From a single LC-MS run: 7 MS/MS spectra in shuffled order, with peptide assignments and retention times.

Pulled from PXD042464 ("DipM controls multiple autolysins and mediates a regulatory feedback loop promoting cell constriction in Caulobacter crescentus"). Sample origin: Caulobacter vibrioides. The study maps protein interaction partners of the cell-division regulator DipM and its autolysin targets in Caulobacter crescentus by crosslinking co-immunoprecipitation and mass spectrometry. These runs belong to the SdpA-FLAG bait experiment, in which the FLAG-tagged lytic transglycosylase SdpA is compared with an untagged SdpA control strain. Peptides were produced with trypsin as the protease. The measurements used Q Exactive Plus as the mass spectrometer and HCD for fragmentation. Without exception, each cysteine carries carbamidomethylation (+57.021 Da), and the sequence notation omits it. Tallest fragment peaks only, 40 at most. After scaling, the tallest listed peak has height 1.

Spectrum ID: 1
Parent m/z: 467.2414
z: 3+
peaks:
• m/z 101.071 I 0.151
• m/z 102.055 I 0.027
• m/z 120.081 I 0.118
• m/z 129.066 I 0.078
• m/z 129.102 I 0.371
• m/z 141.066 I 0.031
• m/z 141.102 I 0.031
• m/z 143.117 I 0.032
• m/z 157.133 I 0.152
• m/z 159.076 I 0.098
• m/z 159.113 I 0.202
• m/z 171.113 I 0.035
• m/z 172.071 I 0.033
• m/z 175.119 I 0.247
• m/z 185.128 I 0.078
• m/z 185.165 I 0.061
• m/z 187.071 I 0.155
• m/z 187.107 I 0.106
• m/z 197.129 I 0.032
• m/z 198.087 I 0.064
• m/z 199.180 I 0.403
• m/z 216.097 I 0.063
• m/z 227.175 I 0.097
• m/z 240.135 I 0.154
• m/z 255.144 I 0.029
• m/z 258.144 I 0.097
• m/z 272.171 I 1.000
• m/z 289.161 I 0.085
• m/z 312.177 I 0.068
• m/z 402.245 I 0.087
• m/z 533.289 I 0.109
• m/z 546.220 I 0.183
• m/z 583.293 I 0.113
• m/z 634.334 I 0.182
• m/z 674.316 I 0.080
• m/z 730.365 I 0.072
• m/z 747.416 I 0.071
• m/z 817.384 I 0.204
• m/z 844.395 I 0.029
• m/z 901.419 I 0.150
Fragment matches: 101.071 is a2 | 120.081 is F immonium | 129.066 is b2 | 175.119 is y1 | 198.087 is b3-H2O | 216.097 is b3 | 240.135 is int. ASV-H2O | 258.144 is int. ASV | 312.177 is y2 | 583.293 is y5 | 730.365 is y6 | 844.395 is y7 | 901.419 is y8
Top candidate: GASVALGNFDGVHR (confidence 99%)
Recorded at 30.4 min

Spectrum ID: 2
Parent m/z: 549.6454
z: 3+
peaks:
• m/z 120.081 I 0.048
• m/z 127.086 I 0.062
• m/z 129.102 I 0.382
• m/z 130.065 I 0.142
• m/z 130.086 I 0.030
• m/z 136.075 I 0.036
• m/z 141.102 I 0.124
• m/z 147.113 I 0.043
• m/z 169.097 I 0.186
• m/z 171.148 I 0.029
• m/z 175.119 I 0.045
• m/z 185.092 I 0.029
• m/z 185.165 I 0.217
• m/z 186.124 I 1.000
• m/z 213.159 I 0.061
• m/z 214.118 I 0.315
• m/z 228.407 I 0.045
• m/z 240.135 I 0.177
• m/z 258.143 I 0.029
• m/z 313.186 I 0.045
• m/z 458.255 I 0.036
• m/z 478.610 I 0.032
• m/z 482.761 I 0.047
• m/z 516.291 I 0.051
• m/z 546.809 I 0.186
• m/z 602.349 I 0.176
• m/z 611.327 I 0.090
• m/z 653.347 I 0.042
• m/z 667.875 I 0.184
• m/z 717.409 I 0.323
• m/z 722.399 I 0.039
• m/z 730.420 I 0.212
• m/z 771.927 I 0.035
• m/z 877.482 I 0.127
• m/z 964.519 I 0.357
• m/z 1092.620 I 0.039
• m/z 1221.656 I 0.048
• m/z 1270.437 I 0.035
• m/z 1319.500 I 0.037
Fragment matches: 120.081 is F immonium | 129.102 is y1-H2O | 130.086 is y1-NH3 | 141.102 is int. AP-CO | 147.113 is y1 | 169.097 is int. AP | 185.165 is int. VI-CO | 186.124 is a2 | 213.159 is int. VI | 214.118 is b2 | 240.135 is int. EK-H2O | 258.143 is int. EK | 313.186 is b3 | 478.610 is y13^3 | 482.761 is y9^2 | 546.809 is y10^2 | 611.327 is y11^2 | 667.875 is y12^2 | 717.409 is y13^2 | 730.420 is y7 | 877.482 is y8 | 964.519 is y9 | 1092.620 is y10 | 1221.656 is y11
Top candidate: NVVIEKSFGAPRTTK (confidence 99%)
Recorded at 20.7 min

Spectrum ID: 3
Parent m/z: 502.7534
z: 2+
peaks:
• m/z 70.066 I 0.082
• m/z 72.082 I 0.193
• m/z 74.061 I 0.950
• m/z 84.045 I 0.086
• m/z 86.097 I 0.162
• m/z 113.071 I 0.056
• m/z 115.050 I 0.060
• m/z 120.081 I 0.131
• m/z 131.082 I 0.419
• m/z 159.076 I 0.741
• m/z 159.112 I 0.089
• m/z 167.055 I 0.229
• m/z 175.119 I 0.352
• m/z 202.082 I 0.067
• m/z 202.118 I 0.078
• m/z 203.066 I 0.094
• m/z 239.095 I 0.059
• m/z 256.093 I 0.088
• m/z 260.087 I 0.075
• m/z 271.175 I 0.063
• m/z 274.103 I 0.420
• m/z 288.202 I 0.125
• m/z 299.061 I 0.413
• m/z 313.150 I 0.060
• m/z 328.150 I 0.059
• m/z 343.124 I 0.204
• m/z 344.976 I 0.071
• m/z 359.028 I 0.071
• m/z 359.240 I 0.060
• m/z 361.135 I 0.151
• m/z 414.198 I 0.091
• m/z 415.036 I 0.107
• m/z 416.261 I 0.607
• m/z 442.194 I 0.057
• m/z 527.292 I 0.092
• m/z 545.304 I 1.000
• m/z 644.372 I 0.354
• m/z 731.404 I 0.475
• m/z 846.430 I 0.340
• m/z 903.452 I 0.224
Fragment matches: 72.082 is V immonium | 74.061 is a1 | 84.045 is E-H2O immonium | 86.097 is L/I immonium | 131.082 is a2 | 159.076 is b2 | 175.119 is y1 | 203.066 is int. DS | 256.093 is b3-H2O | 260.087 is int. GDS | 271.175 is y2-NH3 | 274.103 is b3 | 288.202 is y2 | 343.124 is b4-H2O | 359.240 is y3 | 361.135 is b4 | 416.261 is y4 | 442.194 is b5-H2O | 527.292 is y5-H2O | 545.304 is y5 | 644.372 is y6 | 731.404 is y7 | 846.430 is y8 | 903.452 is y9
Top candidate: TGDSVEGAIR (confidence 99%)
Recorded at 16.8 min

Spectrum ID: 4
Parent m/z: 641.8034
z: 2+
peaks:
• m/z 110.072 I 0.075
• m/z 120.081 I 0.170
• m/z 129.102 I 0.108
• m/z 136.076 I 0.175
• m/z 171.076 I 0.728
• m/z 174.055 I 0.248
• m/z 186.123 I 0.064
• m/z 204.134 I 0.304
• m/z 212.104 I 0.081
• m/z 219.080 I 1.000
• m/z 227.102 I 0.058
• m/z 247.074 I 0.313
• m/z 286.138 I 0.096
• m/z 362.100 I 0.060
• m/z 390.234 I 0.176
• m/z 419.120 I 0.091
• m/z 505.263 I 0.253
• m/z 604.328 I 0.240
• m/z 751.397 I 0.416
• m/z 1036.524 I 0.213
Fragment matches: 120.081 is F immonium | 129.102 is y1-H2O | 186.123 is y2-H2O | 204.134 is y2 | 219.080 is a2 | 247.074 is b2 | 286.138 is int. DGL | 362.100 is b3 | 390.234 is y4 | 419.120 is b4 | 505.263 is y5 | 604.328 is y6 | 751.397 is y7 | 1036.524 is y10
Top candidate: DMDGLFVDSVGK (confidence 99%)
Recorded at 48.4 min

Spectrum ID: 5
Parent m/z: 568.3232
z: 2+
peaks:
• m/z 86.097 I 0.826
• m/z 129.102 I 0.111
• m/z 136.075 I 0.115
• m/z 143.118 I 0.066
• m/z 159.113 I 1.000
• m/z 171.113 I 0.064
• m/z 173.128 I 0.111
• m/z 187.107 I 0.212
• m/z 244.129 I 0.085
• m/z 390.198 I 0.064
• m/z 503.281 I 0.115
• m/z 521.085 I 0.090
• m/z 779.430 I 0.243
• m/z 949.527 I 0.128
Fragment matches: 86.097 is L/I immonium | 129.102 is y1-H2O | 136.075 is Y immonium | 143.118 is int. GL-CO | 159.113 is a2 | 171.113 is int. GL | 187.107 is b2 | 244.129 is b3 | 390.198 is y3 | 503.281 is y4 | 779.430 is y6 | 949.527 is y8
Top candidate: SVGLYILNEK (confidence 99%)
Recorded at 45.6 min

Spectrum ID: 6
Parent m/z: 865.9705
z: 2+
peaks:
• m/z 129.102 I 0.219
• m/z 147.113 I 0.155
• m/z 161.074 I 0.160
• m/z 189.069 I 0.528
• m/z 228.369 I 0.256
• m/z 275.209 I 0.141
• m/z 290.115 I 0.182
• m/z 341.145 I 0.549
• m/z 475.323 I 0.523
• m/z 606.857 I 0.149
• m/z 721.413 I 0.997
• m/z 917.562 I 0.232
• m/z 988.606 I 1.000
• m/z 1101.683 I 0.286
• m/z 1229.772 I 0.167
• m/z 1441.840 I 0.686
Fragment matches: 129.102 is y1-H2O | 147.113 is y1 | 161.074 is a2 | 189.069 is b2 | 275.209 is y2 | 290.115 is b3 | 341.145 is int. PDQ | 475.323 is y4 | 606.857 is y11-NH3^2 | 721.413 is y13^2 | 917.562 is y8 | 988.606 is y9 | 1101.683 is y10 | 1441.840 is y13
Top candidate: GMTPDQLADTLISLKK (confidence 99%)
Recorded at 58.2 min

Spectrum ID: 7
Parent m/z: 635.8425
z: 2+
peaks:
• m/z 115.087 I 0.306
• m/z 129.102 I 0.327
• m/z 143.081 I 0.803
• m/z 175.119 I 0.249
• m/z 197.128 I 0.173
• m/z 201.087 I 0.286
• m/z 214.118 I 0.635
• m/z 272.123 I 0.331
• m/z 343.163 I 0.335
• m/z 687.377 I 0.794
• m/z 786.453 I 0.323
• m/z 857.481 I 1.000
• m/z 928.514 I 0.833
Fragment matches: 115.087 is a2 | 143.081 is b2 | 175.119 is y1 | 201.087 is int. AE | 214.118 is b3 | 272.123 is int. AAE | 343.163 is b4 | 687.377 is y6 | 786.453 is y7 | 857.481 is y8 | 928.514 is y9
Top candidate: AAAEAAVEQLAAR (confidence 99%)
Recorded at 32.4 min